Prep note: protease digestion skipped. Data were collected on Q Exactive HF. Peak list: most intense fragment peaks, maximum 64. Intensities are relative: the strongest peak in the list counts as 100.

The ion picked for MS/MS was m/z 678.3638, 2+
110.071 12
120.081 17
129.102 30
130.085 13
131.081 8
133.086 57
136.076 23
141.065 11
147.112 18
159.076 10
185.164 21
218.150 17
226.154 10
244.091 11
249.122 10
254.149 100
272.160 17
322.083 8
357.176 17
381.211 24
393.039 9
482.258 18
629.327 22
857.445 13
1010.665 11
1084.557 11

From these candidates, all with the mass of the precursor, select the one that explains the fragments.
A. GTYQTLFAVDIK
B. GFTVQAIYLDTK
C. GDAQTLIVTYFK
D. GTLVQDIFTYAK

Answer: D (GTLVQDIFTYAK). Count of matched b and y ions: 2 for A, 1 for B, 2 for C and 9 for D.

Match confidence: 0.99
Peak identities: 147.112 -> y1 +K, 218.150 -> y2 +A, 381.211 -> y3 +Y, 482.258 -> y4 +T, 629.327 -> y5 +F, 857.445 -> y7 +DI, 1084.557 -> y9 +VQ, 159.076 -> b2 +GT, 272.160 -> b3 +L, 129.102 -> y1-18, 130.085 -> y1-17, 141.065 -> b2-18, 254.149 -> b3-18, 131.081 -> a2, 244.091 -> int(QD), 249.122 -> int(FT), 357.176 -> int(QDI), 120.081 -> imm F, 136.076 -> imm Y